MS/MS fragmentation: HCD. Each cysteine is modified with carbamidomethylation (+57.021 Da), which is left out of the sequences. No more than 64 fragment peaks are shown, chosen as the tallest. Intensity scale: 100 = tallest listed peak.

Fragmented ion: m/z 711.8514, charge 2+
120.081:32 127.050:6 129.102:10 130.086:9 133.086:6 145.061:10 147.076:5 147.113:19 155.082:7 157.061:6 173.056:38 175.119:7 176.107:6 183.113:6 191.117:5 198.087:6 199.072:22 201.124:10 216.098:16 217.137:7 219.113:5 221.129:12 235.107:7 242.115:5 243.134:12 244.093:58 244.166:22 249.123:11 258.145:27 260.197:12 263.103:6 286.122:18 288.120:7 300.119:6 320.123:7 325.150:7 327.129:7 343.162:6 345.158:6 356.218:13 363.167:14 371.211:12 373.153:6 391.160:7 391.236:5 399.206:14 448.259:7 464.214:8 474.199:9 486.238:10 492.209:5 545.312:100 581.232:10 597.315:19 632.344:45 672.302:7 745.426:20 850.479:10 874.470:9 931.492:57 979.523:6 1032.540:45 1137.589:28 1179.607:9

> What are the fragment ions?
545.31: y(5)
244.09: b(3)
931.49: y(9)
1032.54: y(10)
632.34: y(6)
173.06: b(2)
120.08: immonium F
745.43: y(7)
147.11: y(1)
286.12: int PGM
216.10: a(3)
363.17: a(4)
399.21: int PGMI
260.20: y(2)
243.13: int EI
221.13: int FT-CO
249.12: int FT
201.12: int IS
145.06: a(2)
129.10: y(1)-H2O
474.20: b(5)-H2O
1179.61: y(11)
874.47: y(8)
130.09: y(1)-NH3
464.21: a(5)
391.16: b(4)
288.12: int TGE
155.08: int PG
448.26: y(4)
183.11: int IS-H2O
373.15: b(4)-H2O
391.24: y(3)
492.21: b(5)
219.11: int AF
242.12: int SPG
191.12: int AF-CO

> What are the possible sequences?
{"N(+0.98)GAFTGEISPGMIK": "99%"}

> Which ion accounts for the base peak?
m/z: 545.312 | Ion: y(5) | Description: the last 5 residues (PGMIK), charge 1+

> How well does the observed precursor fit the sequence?
The theoretical m/z is 711.8503, which gives an error of +1.5 ppm.

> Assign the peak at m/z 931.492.
m/z 931.492 is labelled y(9), which refers to the last 9 residues (GEISPGMIK), charge 1+.

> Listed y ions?
y1, y2, y3, y4, y5, y6, y7, y8, y9, y10 and y11.